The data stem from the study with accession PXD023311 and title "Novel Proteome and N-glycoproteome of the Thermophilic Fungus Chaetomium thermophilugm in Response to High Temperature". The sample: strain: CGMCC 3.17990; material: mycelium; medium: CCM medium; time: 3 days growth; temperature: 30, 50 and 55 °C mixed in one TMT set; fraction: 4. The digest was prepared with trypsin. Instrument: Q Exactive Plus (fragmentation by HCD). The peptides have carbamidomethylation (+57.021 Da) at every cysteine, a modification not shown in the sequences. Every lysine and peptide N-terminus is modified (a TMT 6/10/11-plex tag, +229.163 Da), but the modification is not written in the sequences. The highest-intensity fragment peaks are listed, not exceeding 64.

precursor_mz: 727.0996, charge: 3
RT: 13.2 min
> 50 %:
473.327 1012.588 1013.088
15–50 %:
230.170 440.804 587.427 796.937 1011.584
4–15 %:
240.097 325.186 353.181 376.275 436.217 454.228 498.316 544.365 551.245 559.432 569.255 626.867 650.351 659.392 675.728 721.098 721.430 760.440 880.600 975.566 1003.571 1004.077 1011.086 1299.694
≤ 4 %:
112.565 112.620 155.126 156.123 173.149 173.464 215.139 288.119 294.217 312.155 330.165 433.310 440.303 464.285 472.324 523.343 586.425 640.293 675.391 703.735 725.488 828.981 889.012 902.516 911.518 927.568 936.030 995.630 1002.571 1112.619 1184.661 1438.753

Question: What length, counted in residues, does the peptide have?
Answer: Residue count: 11.

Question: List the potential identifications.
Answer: KPNEGAEDKFK
Est. probability: 99%

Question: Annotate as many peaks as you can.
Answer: 376.275 is y(1) | 523.343 is y(2) | 880.600 is y(3) | 440.804 is y(3)^2+ | 995.630 is y(4) | 498.316 is y(4)^2+ | 626.867 is y(7)^2+ | 796.937 is y(10)^2+ | 587.427 is b(1) | 294.217 is b(1)^2+ | 927.568 is b(4) | 464.285 is b(4)^2+ | 1184.661 is b(7) | 1299.694 is b(8) | 650.351 is b(8)^2+ | 828.981 is b(9)^2+ | 902.516 is b(10)^2+ | 559.432 is a(1) | 721.098 is prec-18^3+ | 721.430 is prec-17^3+ | 230.170 is intact tag

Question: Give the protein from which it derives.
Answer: Hyaluronan/mRNA-binding protein domain-containing protein (CTHT_0022330, G0S428, Chaetomium thermophilum), residues 196 to 206.

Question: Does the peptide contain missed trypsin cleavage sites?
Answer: 1 found, after K9.

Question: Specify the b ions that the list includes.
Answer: b1, b4, b7, b8, b9 and b10.

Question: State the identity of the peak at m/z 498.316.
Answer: The peak at m/z 498.316 is y(4)^2+: the last 4 residues (DKFK), charge 2+.